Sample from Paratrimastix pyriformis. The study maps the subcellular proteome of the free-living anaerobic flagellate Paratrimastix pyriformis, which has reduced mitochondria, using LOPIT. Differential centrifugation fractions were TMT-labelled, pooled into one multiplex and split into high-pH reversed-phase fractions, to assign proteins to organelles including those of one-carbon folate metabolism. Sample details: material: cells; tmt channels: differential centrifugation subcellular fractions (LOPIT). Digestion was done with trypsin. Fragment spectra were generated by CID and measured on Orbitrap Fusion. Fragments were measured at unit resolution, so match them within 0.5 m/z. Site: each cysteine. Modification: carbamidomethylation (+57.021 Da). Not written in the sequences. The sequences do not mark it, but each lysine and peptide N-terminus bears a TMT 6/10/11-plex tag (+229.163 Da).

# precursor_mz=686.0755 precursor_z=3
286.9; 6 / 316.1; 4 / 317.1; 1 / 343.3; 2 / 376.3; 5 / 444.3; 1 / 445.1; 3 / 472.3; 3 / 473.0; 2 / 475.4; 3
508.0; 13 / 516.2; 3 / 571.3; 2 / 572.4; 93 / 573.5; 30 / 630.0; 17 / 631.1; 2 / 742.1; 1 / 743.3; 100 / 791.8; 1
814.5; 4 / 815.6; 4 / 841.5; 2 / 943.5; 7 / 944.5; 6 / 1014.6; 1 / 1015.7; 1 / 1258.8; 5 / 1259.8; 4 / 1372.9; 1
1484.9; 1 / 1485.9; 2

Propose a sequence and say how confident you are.
LTWLAEAEDLLPVK
Certainty: 99%

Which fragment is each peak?
286.9 -> y3++, 343.3 -> b1, 376.3 -> y1, 472.3 -> b6++, 475.4 -> y2, 508.0 -> b7++, 572.4 -> y3, 573.5 -> y3 13C, 630.0 -> b9++, 743.3 -> b11++, 814.5 -> b5, 943.5 -> b6, 1014.6 -> b7, 1258.8 -> b9, 1259.8 -> b9 13C, 1484.9 -> b11